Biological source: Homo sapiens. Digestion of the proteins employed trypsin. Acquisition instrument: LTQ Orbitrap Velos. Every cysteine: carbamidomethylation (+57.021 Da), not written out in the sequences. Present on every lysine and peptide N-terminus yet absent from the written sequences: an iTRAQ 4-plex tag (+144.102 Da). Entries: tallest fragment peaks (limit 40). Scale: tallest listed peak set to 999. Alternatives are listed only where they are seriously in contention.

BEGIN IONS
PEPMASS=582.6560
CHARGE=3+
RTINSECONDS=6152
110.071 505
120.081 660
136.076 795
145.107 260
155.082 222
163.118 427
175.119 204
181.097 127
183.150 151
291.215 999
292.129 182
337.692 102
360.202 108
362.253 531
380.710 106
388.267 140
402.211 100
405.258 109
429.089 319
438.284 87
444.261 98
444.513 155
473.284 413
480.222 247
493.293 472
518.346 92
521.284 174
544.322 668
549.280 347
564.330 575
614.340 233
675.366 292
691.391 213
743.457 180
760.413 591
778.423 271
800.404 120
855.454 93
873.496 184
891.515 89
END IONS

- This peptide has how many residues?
  The peptide is 14 residues long.

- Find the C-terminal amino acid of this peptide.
  That is lysine (K).

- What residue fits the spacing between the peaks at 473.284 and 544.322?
  The gap equals 71.038 and corresponds to alanine (A), which has a residue mass of 71.037.

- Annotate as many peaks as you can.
  291.215 is y1; 136.076 is Y immonium; 544.322 is b5; 120.081 is F immonium; 760.413 is b7-H2O; 564.330 is y4; 362.253 is y2; 493.293 is y3; 473.284 is b4; 675.366 is y5-NH3; 778.423 is b7; 691.391 is b6; 873.496 is b8-H2O; 292.129 is int. YQ; 360.202 is b3; 855.454 is y6; 891.515 is b8

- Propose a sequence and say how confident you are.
  SAGLAFSLYQAMAK 0.99

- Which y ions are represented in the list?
  y1, y2, y3, y4 and y6.